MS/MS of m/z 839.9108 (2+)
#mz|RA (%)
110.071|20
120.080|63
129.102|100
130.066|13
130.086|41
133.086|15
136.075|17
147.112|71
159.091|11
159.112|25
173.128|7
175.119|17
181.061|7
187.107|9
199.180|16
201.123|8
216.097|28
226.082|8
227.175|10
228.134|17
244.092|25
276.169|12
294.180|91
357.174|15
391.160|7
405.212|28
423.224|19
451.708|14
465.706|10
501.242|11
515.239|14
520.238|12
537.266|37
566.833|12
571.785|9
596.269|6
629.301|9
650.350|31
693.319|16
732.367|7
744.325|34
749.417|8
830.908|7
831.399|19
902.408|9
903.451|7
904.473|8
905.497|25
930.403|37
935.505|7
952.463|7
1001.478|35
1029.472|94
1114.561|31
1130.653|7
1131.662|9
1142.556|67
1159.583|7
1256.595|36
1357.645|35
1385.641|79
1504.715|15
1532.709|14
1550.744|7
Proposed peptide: SQQERDWVLNEFK
Probability correct: 99%
Other candidates: -
Bonds covered: 9 of 12
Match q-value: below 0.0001
From protein: Probable ATP-dependent RNA helicase DDX5 (DDX5, P17844)
Position in protein: 376-388
Species: Homo sapiens
Neutral mass: 1677.807 Da
Order not shown by the fragments: S1-Q2, Q3-R5
What each peak is:
129.102 y1-H2O
1029.472 b8
294.180 y2
1385.641 b11
147.112 y1
1142.556 b9
120.080 imm F
130.086 y1-NH3
930.403 b7
537.266 y4
1256.595 b10
1357.645 a11
1001.478 a8
744.325 b6
1114.561 a9
650.350 y5
216.097 b2
405.212 y3-H2O
244.092 NE internal
831.399 p-NH3²⁺
423.224 y3
228.134 LN internal
693.319 b11²⁺
1504.715 a12
357.174 LNE internal
515.239 b8²⁺
1532.709 b12
520.238 y4-NH3
276.169 y2-H2O
159.091 imm W
465.706 b7²⁺
629.301 b5
571.785 b9²⁺
902.408 a7
749.417 y6
226.082 NE-H2O internal
935.505 y7
830.908 p-H2O²⁺
732.367 y11²⁺
391.160 NEF internal

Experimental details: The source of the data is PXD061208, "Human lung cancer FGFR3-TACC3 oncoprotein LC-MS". Taxon: Homo sapiens. Sample conditions: strain: A549; material: cell lysate immunoprecipitate; genotype: FGFR3 overexpression; extract: anti-FLAG immunoprecipitation. Digestion protease: trypsin. Acquisition details: instrument Orbitrap Exploris 480, fragmentation HCD.